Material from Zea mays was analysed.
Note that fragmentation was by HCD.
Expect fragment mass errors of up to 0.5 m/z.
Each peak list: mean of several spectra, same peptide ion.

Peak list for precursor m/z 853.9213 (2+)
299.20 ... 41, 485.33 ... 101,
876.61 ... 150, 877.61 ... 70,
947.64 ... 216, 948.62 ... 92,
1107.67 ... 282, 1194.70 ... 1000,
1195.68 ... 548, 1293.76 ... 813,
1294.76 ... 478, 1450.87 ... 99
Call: C(cam)PGVVSC(cam)ADILAFAAR, probability 50%; alternatively C(cam)PGVVSC(cam)ADIIAFAAR, probability 35%
Labelled peaks (best match):
299.20 → y3-H2O
485.33 → a5
876.61 → y8
877.61 → y8 isotope
947.64 → y9
948.62 → y9 isotope
1107.67 → y10
1194.70 → y11
1195.68 → y11 isotope
1293.76 → y12
1294.76 → y12 isotope